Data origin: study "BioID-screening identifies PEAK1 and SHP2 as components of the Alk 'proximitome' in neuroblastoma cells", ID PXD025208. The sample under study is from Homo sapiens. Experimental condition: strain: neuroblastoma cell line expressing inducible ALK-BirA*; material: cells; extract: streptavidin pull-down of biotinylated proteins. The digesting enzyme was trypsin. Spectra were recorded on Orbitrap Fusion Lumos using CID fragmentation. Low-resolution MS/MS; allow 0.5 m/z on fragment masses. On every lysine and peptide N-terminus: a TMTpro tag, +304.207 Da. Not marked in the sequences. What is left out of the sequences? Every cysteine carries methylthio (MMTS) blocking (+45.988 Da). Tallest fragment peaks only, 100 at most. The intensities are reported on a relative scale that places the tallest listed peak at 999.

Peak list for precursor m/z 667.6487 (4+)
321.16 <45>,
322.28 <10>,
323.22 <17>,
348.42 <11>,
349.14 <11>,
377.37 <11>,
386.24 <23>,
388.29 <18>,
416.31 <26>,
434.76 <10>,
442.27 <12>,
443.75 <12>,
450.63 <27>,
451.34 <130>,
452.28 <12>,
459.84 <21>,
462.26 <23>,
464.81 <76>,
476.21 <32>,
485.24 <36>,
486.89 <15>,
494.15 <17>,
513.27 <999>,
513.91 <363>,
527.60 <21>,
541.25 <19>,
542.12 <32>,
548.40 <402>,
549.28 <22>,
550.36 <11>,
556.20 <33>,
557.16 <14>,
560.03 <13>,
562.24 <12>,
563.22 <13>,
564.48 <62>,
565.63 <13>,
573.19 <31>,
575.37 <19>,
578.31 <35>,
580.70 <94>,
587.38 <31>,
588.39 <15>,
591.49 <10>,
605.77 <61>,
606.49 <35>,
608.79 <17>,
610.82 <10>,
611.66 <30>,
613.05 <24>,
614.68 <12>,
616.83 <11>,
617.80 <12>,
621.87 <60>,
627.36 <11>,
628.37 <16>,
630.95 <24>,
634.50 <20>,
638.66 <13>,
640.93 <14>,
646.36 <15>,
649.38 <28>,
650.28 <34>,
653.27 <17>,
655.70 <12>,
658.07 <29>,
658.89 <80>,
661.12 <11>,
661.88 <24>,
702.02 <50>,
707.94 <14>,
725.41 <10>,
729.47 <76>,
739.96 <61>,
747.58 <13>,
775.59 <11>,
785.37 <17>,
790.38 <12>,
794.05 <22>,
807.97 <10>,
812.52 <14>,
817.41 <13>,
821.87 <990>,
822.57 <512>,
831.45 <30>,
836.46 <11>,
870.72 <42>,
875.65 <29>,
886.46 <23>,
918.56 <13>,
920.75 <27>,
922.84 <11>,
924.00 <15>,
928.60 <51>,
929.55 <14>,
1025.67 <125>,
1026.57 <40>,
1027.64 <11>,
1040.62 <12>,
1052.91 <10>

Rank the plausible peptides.
1. HLESFYEKPPPGLIK: 99%

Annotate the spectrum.
  451.34 y1
  564.48 y2
  831.45 y5
  928.60 y6
  1025.67 y7
  513.27 y7^2
  729.47 y8^2
  794.05 y9^2
  875.65 y10^2
  605.77 b7^2
  821.87 b8^2
  548.40 b8^3
  870.72 b9^2
  580.70 b9^3
  452.28 y1 13C
  565.63 y2 13C
  929.55 y6 13C
  1026.57 y7 13C

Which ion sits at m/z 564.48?
m/z: 564.48 | Ion: y2 | Description: the last 2 residues (IK), charge 1+

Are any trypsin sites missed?
Missed cleavages: none.